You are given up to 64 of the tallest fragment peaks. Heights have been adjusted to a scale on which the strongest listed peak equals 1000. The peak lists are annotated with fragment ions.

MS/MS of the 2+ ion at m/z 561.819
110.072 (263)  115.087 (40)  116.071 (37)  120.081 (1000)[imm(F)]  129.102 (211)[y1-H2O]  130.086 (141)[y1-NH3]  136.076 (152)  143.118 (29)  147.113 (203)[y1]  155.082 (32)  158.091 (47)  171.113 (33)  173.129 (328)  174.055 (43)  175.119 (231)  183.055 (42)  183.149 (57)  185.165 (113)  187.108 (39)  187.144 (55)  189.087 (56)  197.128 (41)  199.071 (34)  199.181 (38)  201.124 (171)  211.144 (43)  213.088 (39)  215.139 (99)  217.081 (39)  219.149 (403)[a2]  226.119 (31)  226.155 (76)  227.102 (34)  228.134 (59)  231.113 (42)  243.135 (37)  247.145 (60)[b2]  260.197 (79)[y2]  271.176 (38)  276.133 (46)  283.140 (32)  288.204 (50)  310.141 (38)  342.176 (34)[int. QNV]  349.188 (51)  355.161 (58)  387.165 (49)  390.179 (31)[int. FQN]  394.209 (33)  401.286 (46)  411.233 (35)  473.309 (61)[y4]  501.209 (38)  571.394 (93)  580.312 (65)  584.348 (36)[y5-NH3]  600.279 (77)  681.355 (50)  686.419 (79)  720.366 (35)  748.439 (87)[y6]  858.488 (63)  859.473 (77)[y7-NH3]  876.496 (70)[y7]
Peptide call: FVQFQNVLK
Estimated confidence: 99%
Modified residues: none
Molecular formula: C54H83N13O13
Calculated monoisotopic mass: 1121.6233 Da
Cleavages seen: 5 of 8
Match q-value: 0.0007
Protein: SFRICE_012616 (SFRICE_012616, A0A2H1W9R3)
Position in protein: 106-114
Residues whose order the peaks leave open: F1-V2, F4-Q5, N6-V7

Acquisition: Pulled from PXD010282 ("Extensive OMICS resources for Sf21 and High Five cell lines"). Species in the dataset: Spodoptera frugiperda and Trichoplusia ni. Sample conditions: strain: Sf21; material: cells; extract: tryptic peptides, high pH reversed-phase prefractionated; method: MaxQuant Andromeda peak list, HCD FTMS. Protease: trypsin. Note that fragments of known charge are reported as if singly charged.